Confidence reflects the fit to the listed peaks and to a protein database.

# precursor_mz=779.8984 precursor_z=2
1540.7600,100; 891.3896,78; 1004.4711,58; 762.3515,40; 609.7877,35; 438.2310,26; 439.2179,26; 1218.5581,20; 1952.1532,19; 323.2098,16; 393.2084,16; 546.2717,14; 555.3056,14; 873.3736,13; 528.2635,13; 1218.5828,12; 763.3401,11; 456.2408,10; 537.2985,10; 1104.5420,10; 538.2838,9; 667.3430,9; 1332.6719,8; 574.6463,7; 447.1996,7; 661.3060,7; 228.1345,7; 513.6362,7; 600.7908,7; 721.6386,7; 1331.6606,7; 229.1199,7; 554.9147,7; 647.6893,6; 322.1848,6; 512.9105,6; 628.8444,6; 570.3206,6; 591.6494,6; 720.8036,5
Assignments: 228.13 b2 | 322.18 y2 | 323.21 b3-H2O | 438.23 b4-H2O | 439.22 b4-NH3 | 456.24 b4 | 528.26 y4-H2O | 537.30 b5-H2O | 538.28 b5-NH3 | 546.27 y4 | 555.31 b5 | 600.79 y10-H2O²⁺ | 609.79 y10²⁺ | 661.31 y5 | 762.35 y6 | 873.37 y7-H2O | 891.39 y7 | 1004.47 y8 | 1218.58 y10 | 1331.66 y11 | 1332.67 y11 iso1
Candidate peptides:
  QVIDVLETDSHFR, almost certain
Mods: none
Theoretical neutral mass: 1557.7787 Da
Precursor error: +2.3 ppm
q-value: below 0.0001
Source protein: Nucleobindin 2 (NUCB2, F6Q8A8)
Location: 74-86
Species: Bos taurus
Order taken from the database: Q1-V2, S10-H11, F12-R13

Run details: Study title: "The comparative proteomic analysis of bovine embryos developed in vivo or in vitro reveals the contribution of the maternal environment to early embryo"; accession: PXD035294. Organism: Bos taurus. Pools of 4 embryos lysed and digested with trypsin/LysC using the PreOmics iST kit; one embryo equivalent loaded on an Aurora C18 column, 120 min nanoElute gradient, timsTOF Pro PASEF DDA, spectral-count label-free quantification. The enzyme used for digestion was trypsin. Measurements were performed with timsTOF as the instrument.